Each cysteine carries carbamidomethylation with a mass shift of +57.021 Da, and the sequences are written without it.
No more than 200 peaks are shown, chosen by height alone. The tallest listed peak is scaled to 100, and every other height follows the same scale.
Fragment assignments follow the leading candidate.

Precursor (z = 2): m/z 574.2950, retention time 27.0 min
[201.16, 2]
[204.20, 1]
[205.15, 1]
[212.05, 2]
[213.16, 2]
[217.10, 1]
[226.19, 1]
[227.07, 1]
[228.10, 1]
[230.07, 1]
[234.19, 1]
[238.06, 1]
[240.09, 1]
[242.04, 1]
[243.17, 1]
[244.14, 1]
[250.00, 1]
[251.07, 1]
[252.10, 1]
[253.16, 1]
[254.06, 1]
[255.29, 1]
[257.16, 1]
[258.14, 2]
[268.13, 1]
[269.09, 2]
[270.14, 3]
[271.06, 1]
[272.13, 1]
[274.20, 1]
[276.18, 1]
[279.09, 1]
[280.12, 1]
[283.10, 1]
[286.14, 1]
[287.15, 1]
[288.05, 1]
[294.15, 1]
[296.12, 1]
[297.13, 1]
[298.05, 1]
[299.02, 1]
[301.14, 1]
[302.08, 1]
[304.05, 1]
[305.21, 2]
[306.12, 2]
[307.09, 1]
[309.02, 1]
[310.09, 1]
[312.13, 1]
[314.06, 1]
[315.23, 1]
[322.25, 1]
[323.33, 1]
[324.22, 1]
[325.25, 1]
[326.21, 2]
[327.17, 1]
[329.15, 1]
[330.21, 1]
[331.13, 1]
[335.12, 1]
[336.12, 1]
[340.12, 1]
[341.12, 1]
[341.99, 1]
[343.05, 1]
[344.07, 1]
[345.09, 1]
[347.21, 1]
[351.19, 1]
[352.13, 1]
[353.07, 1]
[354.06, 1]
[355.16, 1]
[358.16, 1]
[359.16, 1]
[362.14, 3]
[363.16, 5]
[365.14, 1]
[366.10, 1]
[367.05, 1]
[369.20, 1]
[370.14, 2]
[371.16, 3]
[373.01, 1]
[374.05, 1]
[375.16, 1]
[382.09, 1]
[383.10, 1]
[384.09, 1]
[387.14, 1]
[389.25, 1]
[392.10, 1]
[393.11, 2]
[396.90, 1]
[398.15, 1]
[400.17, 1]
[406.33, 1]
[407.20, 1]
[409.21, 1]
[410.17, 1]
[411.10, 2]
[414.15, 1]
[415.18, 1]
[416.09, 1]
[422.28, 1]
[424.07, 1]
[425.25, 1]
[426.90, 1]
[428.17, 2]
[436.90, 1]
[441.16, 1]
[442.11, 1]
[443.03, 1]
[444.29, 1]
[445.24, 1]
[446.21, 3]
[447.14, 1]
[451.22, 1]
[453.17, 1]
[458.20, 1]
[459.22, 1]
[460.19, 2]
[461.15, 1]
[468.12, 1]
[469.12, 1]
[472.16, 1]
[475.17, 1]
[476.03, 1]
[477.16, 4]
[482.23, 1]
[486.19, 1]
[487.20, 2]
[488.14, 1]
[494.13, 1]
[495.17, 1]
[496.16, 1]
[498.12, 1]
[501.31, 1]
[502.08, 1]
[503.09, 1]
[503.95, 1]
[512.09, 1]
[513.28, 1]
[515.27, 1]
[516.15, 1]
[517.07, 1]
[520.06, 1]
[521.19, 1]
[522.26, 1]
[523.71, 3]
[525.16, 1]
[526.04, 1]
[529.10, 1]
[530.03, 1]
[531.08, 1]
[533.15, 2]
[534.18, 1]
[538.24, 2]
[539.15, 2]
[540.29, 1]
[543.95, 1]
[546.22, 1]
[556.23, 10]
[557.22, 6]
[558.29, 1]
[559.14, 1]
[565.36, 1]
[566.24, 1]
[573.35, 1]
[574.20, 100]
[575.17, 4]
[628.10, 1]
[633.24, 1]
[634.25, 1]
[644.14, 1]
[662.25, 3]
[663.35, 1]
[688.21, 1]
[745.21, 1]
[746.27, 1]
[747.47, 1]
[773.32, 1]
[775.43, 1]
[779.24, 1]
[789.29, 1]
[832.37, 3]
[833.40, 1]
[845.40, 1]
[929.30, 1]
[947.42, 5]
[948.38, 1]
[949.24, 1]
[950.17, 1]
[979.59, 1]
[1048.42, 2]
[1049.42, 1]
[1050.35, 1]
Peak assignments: 276.18 y(2) +EK | 389.25 y(3) +L | 446.21 y(4) +G | 533.15 y(5) +S | 662.25 y(6) +E | 832.37 y(8) +GI | 947.42 y(9) +D | 1048.42 y(10) +T | 201.16 b(2) +VT | 486.19 b(5) +DGI | 371.16 y(3)-18 | 428.17 y(4)-18 | 298.05 b(3)-18 | 345.09 a(4) | 565.36 p-18(2+) | 447.14 y(4) M+1 | 663.35 y(6) M+1 | 833.40 y(8) M+1 | 948.38 y(9) M+1 | 1049.42 y(10) M+1
First choice: VTDGIESGLEK
Estimated probability: 0.99
Molecular formula: C48H82N12O20
Calculated mass: 1146.5768 Da
Precursor error: -1.2 ppm
Share of listed intensity explained: 12%
Protein: Putative N-acetylmuramoyl-L-alanine amidase YrvJ (yrvJ, O32041)
Species: Bacillus subtilis
Residues whose order the peaks leave open: G4-I5, E10-K11

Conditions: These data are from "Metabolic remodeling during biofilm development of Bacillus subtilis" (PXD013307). Sample from Bacillus subtilis subsp. subtilis NCIB 3610 = ATCC 6051 = DSM 10. Conditions of this sample: strain: NCIB 3610; material: pellicle biofilm cells; time: 32 h. Digestion was done with trypsin. For these spectra the fragmentation method was HCD. The fragment scans are low resolution (about ±0.5 m/z).